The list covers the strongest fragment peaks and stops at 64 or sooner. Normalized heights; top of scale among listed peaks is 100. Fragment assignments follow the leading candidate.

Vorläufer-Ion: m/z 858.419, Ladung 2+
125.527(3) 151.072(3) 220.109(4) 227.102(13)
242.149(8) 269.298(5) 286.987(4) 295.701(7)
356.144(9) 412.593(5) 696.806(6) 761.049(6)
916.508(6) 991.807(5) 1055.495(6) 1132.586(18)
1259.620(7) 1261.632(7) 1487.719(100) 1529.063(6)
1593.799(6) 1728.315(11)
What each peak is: 916.508 y8 | 1132.586 y10 +SE | 1261.632 y11 +E | 1487.719 y13 +PE | 227.102 internal-EP | 356.144 internal-EPE
First choice: VEPEESESDDVIIVR [0.90]
Calculated mass: 1714.8261 Da; Explained intensity: 62%; Cleavages seen: 4 of 14; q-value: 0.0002; Measured neutral mass: 1714.823 Da; Order taken from the database: V1-E2, P3-E4, S6-E7, S8-R15

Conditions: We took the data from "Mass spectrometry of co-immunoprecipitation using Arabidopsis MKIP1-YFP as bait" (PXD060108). The sample derives from Arabidopsis thaliana. Sample details: strain: Col-0; extract: anti-YFP co-immunoprecipitate. The peptides come from proteins digested with trypsin. Recorded on Q Exactive. Processing: isotope clusters collapsed and converted to charge 1; other peaks left as measured.